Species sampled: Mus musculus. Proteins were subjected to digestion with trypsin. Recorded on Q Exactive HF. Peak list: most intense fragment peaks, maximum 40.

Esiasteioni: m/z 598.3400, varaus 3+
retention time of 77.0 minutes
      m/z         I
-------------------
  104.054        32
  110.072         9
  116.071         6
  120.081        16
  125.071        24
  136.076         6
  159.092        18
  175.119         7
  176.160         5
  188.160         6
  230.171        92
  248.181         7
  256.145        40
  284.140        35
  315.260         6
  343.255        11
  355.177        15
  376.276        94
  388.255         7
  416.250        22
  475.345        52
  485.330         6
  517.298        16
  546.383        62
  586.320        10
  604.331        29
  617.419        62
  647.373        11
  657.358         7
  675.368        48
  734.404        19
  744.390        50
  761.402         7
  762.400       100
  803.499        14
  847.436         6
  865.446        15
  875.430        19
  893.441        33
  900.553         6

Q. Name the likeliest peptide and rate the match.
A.
#1 [+229.1629]-WTSASMPWAAVK[+229.1629] - probable

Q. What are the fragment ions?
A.
imm M 104.054
imm W 159.092
tag ion 230.171
int. PW-28 256.145
int. PW 284.140
int. PWA 355.177
y1 376.276
a1 388.255
b1 416.250
y2 475.345
b2 517.298
y3 546.383
b3-18 586.320
b3 604.331
y4 617.419
a4 647.373
b4-18 657.358
b4 675.368
a5 734.404
b5-18 744.390
b5 762.400
y5 803.499
a6 865.446
b6-18 875.430
b6 893.441
y6 900.553

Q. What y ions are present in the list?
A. y1, y2, y3, y4, y5 and y6.